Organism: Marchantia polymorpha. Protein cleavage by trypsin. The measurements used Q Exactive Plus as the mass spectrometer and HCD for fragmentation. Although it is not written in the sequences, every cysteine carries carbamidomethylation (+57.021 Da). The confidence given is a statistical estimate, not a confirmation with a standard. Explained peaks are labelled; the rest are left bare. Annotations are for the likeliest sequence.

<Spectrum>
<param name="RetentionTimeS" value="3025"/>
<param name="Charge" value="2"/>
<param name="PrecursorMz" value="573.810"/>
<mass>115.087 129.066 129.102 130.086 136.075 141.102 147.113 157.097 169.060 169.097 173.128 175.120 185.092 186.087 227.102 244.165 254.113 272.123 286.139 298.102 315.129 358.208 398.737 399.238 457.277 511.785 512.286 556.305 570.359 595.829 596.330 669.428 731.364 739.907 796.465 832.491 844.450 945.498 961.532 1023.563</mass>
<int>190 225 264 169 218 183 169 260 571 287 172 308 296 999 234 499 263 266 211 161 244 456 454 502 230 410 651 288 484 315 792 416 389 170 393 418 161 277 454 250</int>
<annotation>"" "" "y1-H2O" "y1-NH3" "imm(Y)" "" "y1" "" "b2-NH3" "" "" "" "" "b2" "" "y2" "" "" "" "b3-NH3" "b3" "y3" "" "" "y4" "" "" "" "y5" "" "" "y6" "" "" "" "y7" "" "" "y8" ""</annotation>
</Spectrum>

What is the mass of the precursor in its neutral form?
1145.605 Da, the result of (m/z minus 1.00728) times 2.

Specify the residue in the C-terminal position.
K = lysine.

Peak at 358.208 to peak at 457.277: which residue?
Gap 99.069: valine (V), residue mass 99.068.

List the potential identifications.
{"GQEYVLVNPK": "99%"}